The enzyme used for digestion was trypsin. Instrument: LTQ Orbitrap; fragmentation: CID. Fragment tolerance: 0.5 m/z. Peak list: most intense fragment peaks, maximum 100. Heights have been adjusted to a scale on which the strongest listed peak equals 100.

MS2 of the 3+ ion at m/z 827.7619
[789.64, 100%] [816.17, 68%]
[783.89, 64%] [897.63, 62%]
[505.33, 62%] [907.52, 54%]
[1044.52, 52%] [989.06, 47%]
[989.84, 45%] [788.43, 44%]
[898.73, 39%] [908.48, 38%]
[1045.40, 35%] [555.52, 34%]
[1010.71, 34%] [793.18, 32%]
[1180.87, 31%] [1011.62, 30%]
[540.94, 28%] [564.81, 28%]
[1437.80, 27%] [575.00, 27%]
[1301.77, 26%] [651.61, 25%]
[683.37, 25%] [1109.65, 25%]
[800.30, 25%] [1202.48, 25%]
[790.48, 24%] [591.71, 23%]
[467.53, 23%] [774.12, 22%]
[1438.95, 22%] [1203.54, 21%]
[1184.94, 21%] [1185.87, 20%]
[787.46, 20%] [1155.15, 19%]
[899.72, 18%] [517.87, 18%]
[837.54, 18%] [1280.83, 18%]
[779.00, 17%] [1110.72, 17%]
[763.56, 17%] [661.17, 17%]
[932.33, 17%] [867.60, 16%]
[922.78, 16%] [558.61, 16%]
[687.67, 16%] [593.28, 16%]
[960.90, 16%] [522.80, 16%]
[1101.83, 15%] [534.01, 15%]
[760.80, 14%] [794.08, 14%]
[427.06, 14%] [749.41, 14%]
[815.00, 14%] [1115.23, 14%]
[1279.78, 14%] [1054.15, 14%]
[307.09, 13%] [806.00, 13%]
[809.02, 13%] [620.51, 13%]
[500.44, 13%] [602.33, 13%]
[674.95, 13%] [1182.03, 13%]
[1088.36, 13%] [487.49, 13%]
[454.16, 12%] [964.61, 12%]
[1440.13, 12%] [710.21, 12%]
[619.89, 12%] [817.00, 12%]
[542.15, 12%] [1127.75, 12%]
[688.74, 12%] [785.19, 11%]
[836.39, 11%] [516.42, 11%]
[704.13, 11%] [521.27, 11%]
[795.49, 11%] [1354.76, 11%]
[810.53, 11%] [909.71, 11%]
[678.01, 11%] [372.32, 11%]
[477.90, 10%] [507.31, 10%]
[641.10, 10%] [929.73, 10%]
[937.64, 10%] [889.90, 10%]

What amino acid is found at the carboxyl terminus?
Aspartate [D].

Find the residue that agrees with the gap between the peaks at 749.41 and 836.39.
The step is 86.98; serine (S) has residue mass 87.03 and matches it.

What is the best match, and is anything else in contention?
RLLATGAVDLVAVSAHASEDQSRD, 99%

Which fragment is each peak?
307.09 b6++
505.33 y4
555.52 b5 or b11++
620.51 y5
651.61 y12++
683.37 b7
749.41 y6
783.89 b23+++ or y15-H2O++
788.43 b16++
793.18 y15++
836.39 y7
897.63 b9
898.73 b9 M+1
907.52 y8
908.48 y8 M+1
989.06 b20++
1010.71 b10
1044.52 y9
1045.40 y9 M+1
1109.65 b11
1110.72 b11 M+1
1180.87 b12
1182.03 b12 M+1
1202.48 y11
1203.54 y11 M+1
1279.78 b13
1301.77 y12
1437.80 b15
1438.95 b15 M+1

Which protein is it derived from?
Uncharacterized protein (HB770_17120, A0A2L1D1A5, Rhizobium leguminosarum), residues 104 to 127.

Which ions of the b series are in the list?
b6, b7, b9, b10, b11, b12, b13, b15, b16 and b20.

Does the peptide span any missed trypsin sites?
n = 2; after R1 and R23.

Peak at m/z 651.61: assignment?
The ion y12++ gives the peak at m/z 651.61; it corresponds to the last 12 residues (VSAHASEDQSRD), charge 2+.